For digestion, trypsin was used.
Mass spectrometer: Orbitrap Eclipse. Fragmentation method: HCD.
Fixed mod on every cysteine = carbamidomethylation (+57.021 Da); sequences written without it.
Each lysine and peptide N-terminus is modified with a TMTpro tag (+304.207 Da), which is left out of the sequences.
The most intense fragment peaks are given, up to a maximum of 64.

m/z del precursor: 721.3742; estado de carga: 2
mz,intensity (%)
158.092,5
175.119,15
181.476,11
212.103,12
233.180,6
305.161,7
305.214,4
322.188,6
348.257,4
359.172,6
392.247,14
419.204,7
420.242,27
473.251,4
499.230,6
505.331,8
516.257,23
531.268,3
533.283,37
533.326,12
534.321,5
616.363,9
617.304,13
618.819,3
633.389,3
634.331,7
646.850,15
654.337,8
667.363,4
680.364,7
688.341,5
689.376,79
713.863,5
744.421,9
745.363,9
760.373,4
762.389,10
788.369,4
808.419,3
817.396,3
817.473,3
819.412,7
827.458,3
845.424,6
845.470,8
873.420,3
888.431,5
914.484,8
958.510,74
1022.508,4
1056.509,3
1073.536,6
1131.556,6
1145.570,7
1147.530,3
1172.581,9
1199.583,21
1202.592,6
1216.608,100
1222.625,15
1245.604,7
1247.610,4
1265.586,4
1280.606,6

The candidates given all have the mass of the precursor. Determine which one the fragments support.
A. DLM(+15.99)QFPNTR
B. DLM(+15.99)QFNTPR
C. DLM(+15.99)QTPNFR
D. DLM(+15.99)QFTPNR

Answer: C
Matches (b and y ions) = 8 for A, 8 for B, 10 for C and 8 for D.

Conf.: 0.99
Annotated peaks: 158.092: y1-NH3 | 175.119: y1 | 305.161: y2-NH3 | 305.214: intact tag | 322.188: y2 | 359.172: PNF internal | 392.247: a1 | 419.204: y3-NH3 | 420.242: b1 | 505.331: a2 | 516.257: y4-NH3 | 533.283: y4 | 533.326: b2 | 616.363: b3-CH4SO | 617.304: y5-NH3 | 634.331: y5 | 680.364: b3 | 689.376: p-CH4SO^2+ | 744.421: b4-CH4SO | 745.363: y6-NH3 | 762.389: y6 | 808.419: b4 | 845.424: y7-CH4SO | 845.470: b5-CH4SO | 958.510: y8-CH4SO | 1022.508: y8